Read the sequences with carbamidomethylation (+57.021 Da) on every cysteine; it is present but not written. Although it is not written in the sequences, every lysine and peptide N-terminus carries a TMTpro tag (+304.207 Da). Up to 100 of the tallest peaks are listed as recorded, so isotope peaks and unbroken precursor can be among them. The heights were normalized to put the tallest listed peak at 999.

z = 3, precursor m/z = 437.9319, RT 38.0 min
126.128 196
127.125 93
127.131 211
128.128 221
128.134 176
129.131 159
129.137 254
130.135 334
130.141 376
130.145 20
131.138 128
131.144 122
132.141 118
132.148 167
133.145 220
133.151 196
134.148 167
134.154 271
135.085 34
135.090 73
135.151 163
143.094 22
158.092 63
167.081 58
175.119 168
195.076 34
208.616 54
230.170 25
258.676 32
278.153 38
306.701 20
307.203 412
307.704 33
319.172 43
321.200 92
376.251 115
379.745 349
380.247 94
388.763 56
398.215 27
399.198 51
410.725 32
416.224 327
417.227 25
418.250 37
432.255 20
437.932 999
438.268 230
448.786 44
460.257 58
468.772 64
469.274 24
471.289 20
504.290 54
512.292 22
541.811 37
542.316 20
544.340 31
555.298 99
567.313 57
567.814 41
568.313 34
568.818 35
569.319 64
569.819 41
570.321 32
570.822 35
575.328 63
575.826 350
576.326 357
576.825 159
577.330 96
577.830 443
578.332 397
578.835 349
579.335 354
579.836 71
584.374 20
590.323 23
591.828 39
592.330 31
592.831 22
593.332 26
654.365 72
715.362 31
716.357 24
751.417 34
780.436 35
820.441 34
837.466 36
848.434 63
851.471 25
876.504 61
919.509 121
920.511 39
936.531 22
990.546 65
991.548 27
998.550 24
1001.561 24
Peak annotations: 126.128 -> reporter ion | 127.125 -> reporter ion | 127.131 -> reporter ion | 128.128 -> reporter ion | 128.134 -> reporter ion | 129.131 -> reporter ion | 129.137 -> reporter ion | 130.135 -> reporter ion | 130.141 -> reporter ion | 130.145 -> reporter ion | 131.138 -> reporter ion | 131.144 -> reporter ion | 132.141 -> reporter ion | 132.148 -> reporter ion | 133.145 -> reporter ion | 133.151 -> reporter ion | 134.148 -> reporter ion | 134.154 -> reporter ion | 135.151 -> reporter ion | 158.092 -> y1-NH3 | 175.119 -> y1 | 208.616 -> y4++ | 278.153 -> y5-NH3++ | 319.172 -> y3 | 376.251 -> b1 | 398.215 -> y4-H2O | 399.198 -> y4-NH3 | 410.725 -> y8-NH3++ | 416.224 -> y4 | 417.227 -> y4 13C | 432.255 -> p-NH3+++ | 437.932 -> p+++ | 438.268 -> p+++ 13C | 448.786 -> b6++ | 460.257 -> y9-NH3++ | 468.772 -> y9++ | 469.274 -> y9++ 13C | 544.340 -> b3 | 555.298 -> y5-NH3 | 654.365 -> y6-NH3 | 751.417 -> y7-NH3 | 820.441 -> y8-NH3 | 837.466 -> y8 | 919.509 -> y9-NH3 | 920.511 -> y9-NH3 13C | 936.531 -> y9
Ranked matches:
1. AVS(-h2o)PVRPSGR (0.90)
Modified residues: dehydration on S3 | Chemical formula: C51[13C]7H99N17[15N]2O15 | Precursor error: -0.4 ppm | From protein: DNA-binding protein inhibitor ID-4 (ID4, P47928) | Taxon: Homo sapiens | Neutral mass: 1310.774 Da | Residues the ladder does not order: P4-R6, S8-G9

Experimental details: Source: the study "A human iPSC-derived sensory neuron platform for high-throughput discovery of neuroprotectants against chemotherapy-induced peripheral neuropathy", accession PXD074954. Organism: Homo sapiens. The sample: run type: fraction series; extract: Fe-NTA phosphopeptide enrichment; fraction: 14. Digestion protease: trypsin. Which instrument and fragmentation? Orbitrap Ascend and HCD.